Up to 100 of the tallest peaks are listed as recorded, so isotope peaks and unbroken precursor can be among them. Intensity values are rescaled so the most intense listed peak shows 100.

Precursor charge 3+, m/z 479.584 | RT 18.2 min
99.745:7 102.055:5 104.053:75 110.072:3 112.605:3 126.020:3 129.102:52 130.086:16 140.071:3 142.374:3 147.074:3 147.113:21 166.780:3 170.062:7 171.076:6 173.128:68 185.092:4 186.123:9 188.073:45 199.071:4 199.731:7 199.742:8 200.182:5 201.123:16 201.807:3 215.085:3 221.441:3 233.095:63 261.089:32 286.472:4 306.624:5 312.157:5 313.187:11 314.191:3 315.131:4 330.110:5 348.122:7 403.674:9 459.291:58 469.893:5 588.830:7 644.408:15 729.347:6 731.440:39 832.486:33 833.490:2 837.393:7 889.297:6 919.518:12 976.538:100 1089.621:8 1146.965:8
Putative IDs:
1) MESLGSTSGKPSKK (prob. 99%)
Mods: none | Molecular formula: C59H105N17O22S | Calculated mass: 1435.7341 Da | Bond coverage: 9 of 13 | Organism: Schistosoma mansoni
Interpreted peaks: [(102.06, "Imm-E"), (104.05, "Imm-M"), (129.10, "y1-18"), (130.09, "y1-17"), (147.11, "y1"), (173.13, "SL-28 internal"), (185.09, "PS internal"), (186.12, "GK internal"), (201.12, "SL internal"), (233.10, "a2"), (261.09, "b2"), (313.19, "KPS internal"), (314.19, "KPS internal iso1"), (330.11, "b3-18"), (348.12, "b3"), (459.29, "y4"), (588.83, "y12(2+)"), (644.41, "y6"), (731.44, "y7"), (832.49, "y8"), (833.49, "y8 iso1"), (919.52, "y9"), (976.54, "y10"), (1089.62, "y11")]

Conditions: Derived from Schistosoma mansoni. Sample conditions: material: esophageal fragment of adult worm; time: adult, 45 days after mouse infection. Proteolysis: trypsin. Recorded on Q Exactive HF.